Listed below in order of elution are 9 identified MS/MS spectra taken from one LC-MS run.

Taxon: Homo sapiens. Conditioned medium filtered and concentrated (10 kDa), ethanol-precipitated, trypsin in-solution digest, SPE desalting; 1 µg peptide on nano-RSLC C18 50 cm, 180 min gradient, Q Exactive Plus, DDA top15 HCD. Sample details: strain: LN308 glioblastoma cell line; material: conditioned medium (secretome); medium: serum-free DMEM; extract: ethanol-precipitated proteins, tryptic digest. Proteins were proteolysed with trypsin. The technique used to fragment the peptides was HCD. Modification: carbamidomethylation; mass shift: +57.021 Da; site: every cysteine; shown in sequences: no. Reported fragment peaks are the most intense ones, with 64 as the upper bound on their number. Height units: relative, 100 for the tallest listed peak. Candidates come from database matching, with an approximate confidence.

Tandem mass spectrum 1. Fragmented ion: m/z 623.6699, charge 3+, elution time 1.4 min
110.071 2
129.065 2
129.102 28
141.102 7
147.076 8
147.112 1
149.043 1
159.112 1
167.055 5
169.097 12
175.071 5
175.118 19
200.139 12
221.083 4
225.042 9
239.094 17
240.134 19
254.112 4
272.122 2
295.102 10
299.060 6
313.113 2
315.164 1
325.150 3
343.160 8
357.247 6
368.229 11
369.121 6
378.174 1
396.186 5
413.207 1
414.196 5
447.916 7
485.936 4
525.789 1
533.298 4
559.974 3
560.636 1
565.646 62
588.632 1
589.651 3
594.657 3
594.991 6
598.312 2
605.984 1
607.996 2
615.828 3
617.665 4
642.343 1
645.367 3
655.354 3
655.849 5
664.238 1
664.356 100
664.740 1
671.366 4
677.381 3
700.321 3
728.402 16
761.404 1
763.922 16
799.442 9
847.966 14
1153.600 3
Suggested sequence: SSPAAKPGSTPSRPSSAKR (confidence 0.90)
Modifications: none; Backbone bonds with an ion: 9 of 18; Source protein: Microtubule-associated protein RP/EB family member 2 (MAPRE2, Q15555)
Interpreted peaks: internal-PA-CO (141.102), a2 (147.076), internal-PA (169.097), b2 (175.071), y1 (175.118), internal-AK (200.139), internal-PAA (240.134), b3-H2O (254.112), b3 (272.122), a4 (315.164), b4-H2O (325.150), b4 (343.160), internal-PAAK (368.229), b5-H2O (396.186), b5 (414.196), y16^3 (533.298), y17^3 (565.646), y18^3 (594.657), y18^3 isotope (594.991), y12^2 (615.828), prec-H2O^3 (617.665), y6 (645.367), y13-H2O^2 (655.354), y13^2 (664.356), y14^2 (728.402), y15^2 (763.922), y16^2 (799.442), y17^2 (847.966)

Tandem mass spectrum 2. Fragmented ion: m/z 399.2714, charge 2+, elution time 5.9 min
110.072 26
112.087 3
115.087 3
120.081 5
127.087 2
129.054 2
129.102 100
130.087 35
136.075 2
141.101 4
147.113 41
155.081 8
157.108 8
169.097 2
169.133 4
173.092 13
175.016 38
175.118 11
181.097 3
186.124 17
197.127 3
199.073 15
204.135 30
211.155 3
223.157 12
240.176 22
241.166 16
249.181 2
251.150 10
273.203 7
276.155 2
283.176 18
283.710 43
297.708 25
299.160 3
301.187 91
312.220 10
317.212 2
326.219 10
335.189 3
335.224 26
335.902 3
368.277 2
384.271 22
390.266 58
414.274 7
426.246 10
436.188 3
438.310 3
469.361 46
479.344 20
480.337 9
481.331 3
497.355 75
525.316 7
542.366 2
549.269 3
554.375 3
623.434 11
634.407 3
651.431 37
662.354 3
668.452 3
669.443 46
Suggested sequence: RVKLPGK (confidence 0.99)
Modifications: none; Backbone bonds with an ion: 5 of 6; Source protein: CCN family member 2 (CCN2, P29279)
Interpreted peaks: R-NH3 immonium (112.087), internal-PG-CO (127.087), y1-H2O (129.102), y1-NH3 (130.087), y1 (147.113), internal-PG (155.081), y2-H2O (186.124), y2 (204.135), b4-H2O^2 (240.176), b4^2 (249.181), y3-H2O (283.176), b5^2 (297.708), y3 (301.187), b6-H2O^2 (317.212), b6^2 (326.219), b3 (384.271), prec-H2O^2 (390.266), y4 (414.274), internal-VKLP (438.310), a4 (469.361), b4-H2O (479.344), b4 (497.355), y5 (542.366), a6 (623.434), b6-NH3 (634.407), b6 (651.431)

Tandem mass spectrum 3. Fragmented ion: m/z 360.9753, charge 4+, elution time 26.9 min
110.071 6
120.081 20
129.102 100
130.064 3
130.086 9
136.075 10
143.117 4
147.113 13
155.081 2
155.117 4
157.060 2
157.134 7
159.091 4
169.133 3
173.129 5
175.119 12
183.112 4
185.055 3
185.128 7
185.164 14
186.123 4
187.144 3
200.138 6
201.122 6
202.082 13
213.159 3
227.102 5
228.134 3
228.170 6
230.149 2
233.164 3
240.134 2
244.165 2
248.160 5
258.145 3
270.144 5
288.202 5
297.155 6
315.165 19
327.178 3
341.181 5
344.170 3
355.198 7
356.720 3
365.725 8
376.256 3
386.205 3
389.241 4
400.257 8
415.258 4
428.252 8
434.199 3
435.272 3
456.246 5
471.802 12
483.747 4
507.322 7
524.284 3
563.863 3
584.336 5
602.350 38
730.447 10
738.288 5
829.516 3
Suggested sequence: LSNLALVKPEKTK (confidence 0.99)
Modifications: none; Backbone bonds with an ion: 10 of 12; Source protein: Programmed cell death protein 5 (PDCD5, O14737)
Interpreted peaks: y1-H2O (129.102), y1-NH3 (130.086), y1 (147.113), a2 (173.129), b2-H2O (183.112), b2 (201.122), y2-H2O (230.149), y2 (248.160), b3-H2O (297.155), b3 (315.165), internal-KPE (355.198), prec-NH3^4 (356.720), y6^2 (365.725), y3 (376.256), internal-SNLA (386.205), a4 (400.257), y7^2 (415.258), b4 (428.252), internal-PEKT (456.246), y8^2 (471.802), y9^2 (507.322), y10^2 (563.863), y5-H2O (584.336), y5 (602.350), y6 (730.447), y7 (829.516)

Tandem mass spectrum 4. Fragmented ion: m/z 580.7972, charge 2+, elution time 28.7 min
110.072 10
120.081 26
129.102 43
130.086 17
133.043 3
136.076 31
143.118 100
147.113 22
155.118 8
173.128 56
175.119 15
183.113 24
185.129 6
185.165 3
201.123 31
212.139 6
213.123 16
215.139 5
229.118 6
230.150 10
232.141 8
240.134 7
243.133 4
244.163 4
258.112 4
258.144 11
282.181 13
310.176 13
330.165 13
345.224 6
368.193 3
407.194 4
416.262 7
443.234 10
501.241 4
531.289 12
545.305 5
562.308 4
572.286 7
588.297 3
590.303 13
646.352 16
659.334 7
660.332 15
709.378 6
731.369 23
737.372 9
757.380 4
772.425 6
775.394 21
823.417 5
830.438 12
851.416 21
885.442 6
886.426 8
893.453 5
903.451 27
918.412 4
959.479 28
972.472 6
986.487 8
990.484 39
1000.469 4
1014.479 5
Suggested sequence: RSAQFFNYK (confidence 0.99)
Modifications: none; Backbone bonds with an ion: 5 of 8; Source protein: Procollagen-lysine,2-oxoglutarate 5-dioxygenase 1 (PLOD1, Q02809)
Interpreted peaks: F immonium (120.081), y1-H2O (129.102), y1-NH3 (130.086), Y immonium (136.076), y1 (147.113), y2 (310.176), y3-NH3 (407.194), b4 (443.234), a5 (562.308), prec-NH3^2 (572.286), b5 (590.303), a6 (709.378), b6 (737.372), a7 (823.417), b7 (851.416), a8 (986.487), b8 (1014.479)

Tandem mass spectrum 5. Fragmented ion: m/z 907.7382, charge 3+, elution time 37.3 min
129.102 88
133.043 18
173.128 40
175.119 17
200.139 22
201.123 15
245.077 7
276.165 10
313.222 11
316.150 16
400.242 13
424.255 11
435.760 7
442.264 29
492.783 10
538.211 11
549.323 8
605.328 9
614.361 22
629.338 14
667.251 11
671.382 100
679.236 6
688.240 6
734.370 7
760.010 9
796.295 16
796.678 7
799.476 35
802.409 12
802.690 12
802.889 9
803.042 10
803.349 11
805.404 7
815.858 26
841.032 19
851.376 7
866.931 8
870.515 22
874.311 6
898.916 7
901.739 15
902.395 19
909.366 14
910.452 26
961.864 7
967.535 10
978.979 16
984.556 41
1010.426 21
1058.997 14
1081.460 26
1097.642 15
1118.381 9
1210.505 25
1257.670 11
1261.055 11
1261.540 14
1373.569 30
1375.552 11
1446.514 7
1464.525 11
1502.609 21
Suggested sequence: SLDECCHSESSTACLNAKGPQLTR (confidence 0.99)
Modifications: only the fixed ones; Backbone bonds with an ion: 16 of 23; Source protein: Vitamin D-binding protein (GC, Q3MHN5)
Interpreted peaks: C(cam) immonium (133.043), a2 (173.128), y1 (175.119), internal-AK (200.139), b2 (201.123), internal-DE (245.077), y2 (276.165), b3 (316.150), y7^2 (400.242), y8^2 (435.760), y9^2 (492.783), y10^2 (549.323), y5 (614.361), y11^2 (629.338), y6 (671.382), b12-H2O^2 (688.240), y7 (799.476), y15^2 (802.409), y21^3 (802.690), y22^3 (841.032), y16^2 (866.931), y8 (870.515), prec-H2O^3 (901.739), y17^2 (910.452), b17^2 (961.864), y9-NH3 (967.535), y18^2 (978.979), y9 (984.556), y19^2 (1058.997), y10 (1097.642), b9 (1118.381), y11 (1257.670), y22^2 (1261.055), b13-H2O (1446.514), b13 (1464.525)
Probable co-eluting peptide: LAKEYEATLEECCAK/2 at m/z 907.92, with b3 (313.222), b4 (442.264), y4 (538.211), b5 (605.328), y5 (667.251), b6 (734.370), y6 (796.295), b7 (805.404), y8 (1010.426), y9 (1081.460), y10 (1210.505), y11 (1373.569), y12 (1502.609)

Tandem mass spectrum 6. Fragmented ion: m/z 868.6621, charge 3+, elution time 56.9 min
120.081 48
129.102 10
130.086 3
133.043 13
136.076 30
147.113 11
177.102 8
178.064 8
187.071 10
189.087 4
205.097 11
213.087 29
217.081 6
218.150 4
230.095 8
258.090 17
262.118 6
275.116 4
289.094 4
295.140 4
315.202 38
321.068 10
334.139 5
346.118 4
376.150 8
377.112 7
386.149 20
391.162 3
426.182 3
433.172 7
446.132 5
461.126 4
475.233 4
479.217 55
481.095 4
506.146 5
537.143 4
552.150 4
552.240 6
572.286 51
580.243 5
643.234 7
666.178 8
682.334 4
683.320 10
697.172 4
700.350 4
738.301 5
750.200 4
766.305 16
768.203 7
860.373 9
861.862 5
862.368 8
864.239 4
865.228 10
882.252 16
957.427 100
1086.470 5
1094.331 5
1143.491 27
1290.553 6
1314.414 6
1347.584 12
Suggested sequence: SECCCANPDYGFGEPCQPCPAK (confidence 0.99)
Modifications: only the fixed ones; Backbone bonds with an ion: 19 of 21; Source protein: Fibrillin-2 (FBN2, P35556)
Interpreted peaks: F immonium (120.081), y1-H2O (129.102), y1-NH3 (130.086), C(cam) immonium (133.043), Y immonium (136.076), y1 (147.113), internal-GF-CO (177.102), internal-GE (187.071), a2 (189.087), internal-GF (205.097), internal-PD (213.087), b2 (217.081), y2 (218.150), internal-PC-CO (230.095), internal-PC (258.090), internal-GFG (262.118), internal-CQ (289.094), y3 (315.202), internal-CC (321.068), internal-FGE (334.139), internal-CAN (346.118), internal-PDY (376.150), b3 (377.112), internal-PCQ (386.149), internal-GFGE (391.162), internal-PCPA (426.182), internal-PDYG (433.172), y4 (475.233), y8^2 (479.217), internal-CCC (481.095), internal-CCAN (506.146), b4 (537.143), y5 (572.286), internal-PDYGF (580.243), internal-PCQPC (643.234), y6-NH3 (683.320), b5 (697.172), y6 (700.350), b6-H2O (750.200), b6 (768.203), y7 (860.373), y15^2 (861.862), y15^2 isotope (862.368), b7-H2O (864.239), b7-NH3 (865.228), b7 (882.252), y8 (957.427), y9 (1086.470), b9 (1094.331), y10 (1143.491), y11 (1290.553), b11 (1314.414), y12 (1347.584)

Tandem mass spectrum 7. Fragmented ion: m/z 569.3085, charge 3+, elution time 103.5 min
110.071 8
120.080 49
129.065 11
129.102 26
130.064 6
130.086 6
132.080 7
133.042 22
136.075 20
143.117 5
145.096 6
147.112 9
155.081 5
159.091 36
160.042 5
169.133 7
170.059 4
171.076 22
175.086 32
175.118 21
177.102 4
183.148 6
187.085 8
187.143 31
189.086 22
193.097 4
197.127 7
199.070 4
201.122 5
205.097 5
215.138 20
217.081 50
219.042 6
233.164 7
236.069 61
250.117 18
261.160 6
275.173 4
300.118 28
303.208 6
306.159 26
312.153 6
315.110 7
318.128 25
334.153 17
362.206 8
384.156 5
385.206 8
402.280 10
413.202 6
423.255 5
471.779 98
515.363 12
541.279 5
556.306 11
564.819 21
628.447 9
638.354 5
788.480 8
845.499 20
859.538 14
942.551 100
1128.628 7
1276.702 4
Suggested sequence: TDTIFWPGCLLVKR (confidence 0.99)
Modifications: only the fixed ones; Backbone bonds with an ion: 11 of 13; Source protein: Platelet-derived growth factor C (PDGFC, Q9NRA1)
Interpreted peaks: F immonium (120.080), C(cam) immonium (133.042), internal-PG (155.081), W immonium (159.091), y1 (175.118), internal-TI-CO (187.143), a2 (189.086), internal-TI-H2O (197.127), b2-H2O (199.070), internal-TI (215.138), b2 (217.081), internal-IF-CO (233.164), internal-IF (261.160), b3-H2O (300.118), internal-FW-CO (306.159), internal-PGC (315.110), b3 (318.128), internal-FW (334.153), internal-TIF (362.206), y3 (402.280), b4-H2O (413.202), y7^2 (423.255), y8^2 (471.779), y4 (515.363), internal-PGCLL (541.279), y9-NH3^2 (556.306), y9^2 (564.819), y5 (628.447), y10^2 (638.354), y6 (788.480), y7 (845.499), y8 (942.551), y9 (1128.628)

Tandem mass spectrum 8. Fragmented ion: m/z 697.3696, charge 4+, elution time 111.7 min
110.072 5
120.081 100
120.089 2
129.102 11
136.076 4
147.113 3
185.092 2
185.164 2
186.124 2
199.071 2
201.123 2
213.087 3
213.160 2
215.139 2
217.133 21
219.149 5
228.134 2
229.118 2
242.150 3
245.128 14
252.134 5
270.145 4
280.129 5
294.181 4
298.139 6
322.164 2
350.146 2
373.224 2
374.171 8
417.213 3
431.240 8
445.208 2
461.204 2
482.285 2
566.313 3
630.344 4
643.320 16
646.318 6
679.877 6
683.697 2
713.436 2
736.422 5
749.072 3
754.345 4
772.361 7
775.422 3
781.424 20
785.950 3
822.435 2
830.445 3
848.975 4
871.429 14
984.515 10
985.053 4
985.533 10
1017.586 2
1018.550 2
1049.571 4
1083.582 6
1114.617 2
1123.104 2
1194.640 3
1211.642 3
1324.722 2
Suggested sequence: [Gln->pyro-Glu]-QSVFPFESGKPFKIQVLVEPDHFK (confidence 0.99)
Modifications: cyclisation to pyroglutamate on the N-terminus; Backbone bonds with an ion: 17 of 23; Source protein: Galectin-3 (LGALS3, P17931)
Interpreted peaks: H immonium (110.072), F immonium (120.081), y1-H2O (129.102), y1 (147.113), internal-PD-CO (185.092), internal-VL-CO (185.164), internal-GK (186.124), b2 (199.071), internal-VE-CO (201.123), internal-PD (213.087), internal-VL (213.160), internal-FP-CO (217.133), internal-QV (228.134), internal-VE (229.118), internal-IQ (242.150), internal-FP (245.128), a3 (270.145), b3-H2O (280.129), y2 (294.181), b3 (298.139), y5^2 (322.164), internal-PDH (350.146), internal-KPF (373.224), internal-PFE (374.171), a4 (417.213), y3 (431.240), b4 (445.208), internal-PFES (461.204), y14^3 (566.313), y5 (643.320), internal-PFESGK (646.318), internal-PFKIQV (713.436), y19^3 (749.072), y6-H2O (754.345), y6 (772.361), y20^3 (781.424), y21^3 (830.445), y14^2 (848.975), y7 (871.429), y8 (984.515), y17^2 (985.053), y18^2 (1049.571), y9 (1083.582), y19^2 (1123.104), y10 (1211.642), y11 (1324.722)

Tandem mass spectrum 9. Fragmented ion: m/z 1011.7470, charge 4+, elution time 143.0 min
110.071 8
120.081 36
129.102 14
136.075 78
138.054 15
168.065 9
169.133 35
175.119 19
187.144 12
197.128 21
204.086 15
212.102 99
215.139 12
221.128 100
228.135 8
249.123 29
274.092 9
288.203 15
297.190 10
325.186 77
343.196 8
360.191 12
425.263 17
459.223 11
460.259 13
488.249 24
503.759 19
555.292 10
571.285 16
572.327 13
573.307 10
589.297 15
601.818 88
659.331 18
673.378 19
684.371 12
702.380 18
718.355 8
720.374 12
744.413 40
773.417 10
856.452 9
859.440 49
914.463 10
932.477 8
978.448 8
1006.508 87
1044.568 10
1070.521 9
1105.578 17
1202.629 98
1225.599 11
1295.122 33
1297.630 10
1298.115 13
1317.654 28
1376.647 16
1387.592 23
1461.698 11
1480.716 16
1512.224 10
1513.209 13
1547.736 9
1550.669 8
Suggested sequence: TFPNLYTLATGLYPESHGIVGNSMYDPVFDATFHLR (confidence 0.99)
Modifications: none; Backbone bonds with an ion: 19 of 35; Source protein: Autotaxin (ENPP2, Q13822)
Interpreted peaks: H immonium (110.071), F immonium (120.081), Y immonium (136.075), internal-PV-CO (169.133), y1 (175.119), internal-TL-CO (187.144), internal-PV (197.128), internal-PN (212.102), internal-TL (215.139), a2 (221.128), internal-NL (228.135), b2 (249.123), y2 (288.203), internal-PNL (325.186), internal-LATG (343.196), y3 (425.263), internal-DPVF (459.223), internal-PNLY (488.249), y8^2 (503.759), b5-H2O (555.292), y4 (572.327), b5 (573.307), internal-PNLYT (589.297), y10^2 (601.818), y11^2 (659.331), y5 (673.378), internal-PNLYTL (702.380), b6-H2O (718.355), y6 (744.413), y7 (859.440), b8-H2O (932.477), y8 (1006.508), y9 (1105.578), y10 (1202.629), y23^2 (1295.122), y11 (1317.654), y24^2 (1376.647), y26^2 (1461.698), y12 (1480.716), y27^2 (1512.224), y28^2 (1547.736)